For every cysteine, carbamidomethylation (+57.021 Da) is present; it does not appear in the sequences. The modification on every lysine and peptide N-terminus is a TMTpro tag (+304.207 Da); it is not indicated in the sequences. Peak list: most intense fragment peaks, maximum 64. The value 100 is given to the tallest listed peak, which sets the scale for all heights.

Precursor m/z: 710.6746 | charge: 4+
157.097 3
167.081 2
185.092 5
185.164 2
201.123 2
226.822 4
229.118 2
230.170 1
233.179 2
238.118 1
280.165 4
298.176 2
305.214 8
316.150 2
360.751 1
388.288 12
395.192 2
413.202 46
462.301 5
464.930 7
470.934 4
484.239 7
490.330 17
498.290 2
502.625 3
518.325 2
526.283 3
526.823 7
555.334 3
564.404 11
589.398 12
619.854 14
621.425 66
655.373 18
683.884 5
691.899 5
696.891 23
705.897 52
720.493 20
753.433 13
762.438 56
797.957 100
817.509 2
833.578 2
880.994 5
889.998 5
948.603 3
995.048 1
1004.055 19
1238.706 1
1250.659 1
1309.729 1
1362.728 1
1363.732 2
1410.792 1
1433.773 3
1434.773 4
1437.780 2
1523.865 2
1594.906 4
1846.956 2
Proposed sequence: WKEGEATLAPSLDLVGKI, probability 99%
Error: +0.6 ppm
Matched intensity: 88%
Precursor neutral mass: 2838.669 Da
Stretches of unproven order: W1-K2, P10-S11, K17-I18
Identified fragments: [(564.404, "y2 +KI"), (621.425, "y3 +G"), (720.493, "y4 +V"), (360.751, "y4(2+)"), (833.578, "y5 +L"), (948.603, "y6 +D"), (462.301, "b2(2+) +WK"), (526.823, "b3(2+) +E"), (555.334, "b4(2+) +G"), (1238.706, "b5 +E"), (619.854, "b5(2+)"), (1309.729, "b6 +A"), (655.373, "b6(2+)"), (1410.792, "b7 +T"), (705.897, "b7(2+)"), (1523.865, "b8 +L"), (762.438, "b8(2+)"), (1594.906, "b9 +A"), (797.957, "b9(2+)"), (889.998, "b11(2+) +PS"), (1004.055, "b13(2+) +LD"), (696.891, "b7-H2O(2+)"), (753.433, "b8-H2O(2+)"), (880.994, "b11-H2O(2+)"), (995.048, "b13-H2O(2+)"), (157.097, "internal VG"), (167.081, "internal PS-H2O"), (185.092, "internal PS"), (201.123, "internal SL"), (229.118, "internal LD"), (280.165, "internal PSL-H2O"), (298.176, "internal PSL"), (316.150, "internal SLD"), (413.202, "internal PSLD"), (490.330, "internal GK"), (526.283, "internal PSLDL"), (589.398, "internal VGK"), (305.214, "whole tag")]

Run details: Proteolytic enzyme: trypsin. MS/MS acquired on Orbitrap Fusion Lumos.